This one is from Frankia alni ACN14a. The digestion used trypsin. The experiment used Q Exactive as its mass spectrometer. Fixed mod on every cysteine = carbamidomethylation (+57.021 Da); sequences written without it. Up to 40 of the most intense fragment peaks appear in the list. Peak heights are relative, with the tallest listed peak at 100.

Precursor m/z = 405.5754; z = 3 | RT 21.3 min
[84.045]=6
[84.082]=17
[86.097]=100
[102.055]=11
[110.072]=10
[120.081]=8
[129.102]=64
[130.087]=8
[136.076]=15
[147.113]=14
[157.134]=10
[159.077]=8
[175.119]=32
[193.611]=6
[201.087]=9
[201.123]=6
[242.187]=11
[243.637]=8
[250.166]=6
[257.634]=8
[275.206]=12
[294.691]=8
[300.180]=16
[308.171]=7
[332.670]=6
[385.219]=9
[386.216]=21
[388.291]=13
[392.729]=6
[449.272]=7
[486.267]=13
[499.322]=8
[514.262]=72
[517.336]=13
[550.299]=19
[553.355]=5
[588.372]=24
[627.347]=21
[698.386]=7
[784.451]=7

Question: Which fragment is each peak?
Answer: 84.05 imm E-H2O, 84.08 imm K-NH3, 86.10 imm L/I, 102.06 imm E, 129.10 y1-H2O, 130.09 y1-NH3, 147.11 y1, 201.09 internal AE, 242.19 internal LK, 250.17 y4-H2O^2+, 257.63 b4^2+, 275.21 y2, 294.69 y5^2+, 385.22 b3, 388.29 y3, 486.27 a4, 499.32 y4-H2O, 514.26 b4, 517.34 y4, 588.37 y5, 627.35 b5, 698.39 b6

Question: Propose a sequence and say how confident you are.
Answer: LRDEIAELKK [confident]

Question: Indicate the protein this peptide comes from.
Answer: UvrABC system protein B (uvrB, Q0RGY6), residues 705 to 714.

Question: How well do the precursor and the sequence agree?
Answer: Computed m/z 405.5750, giving +1.1 ppm error.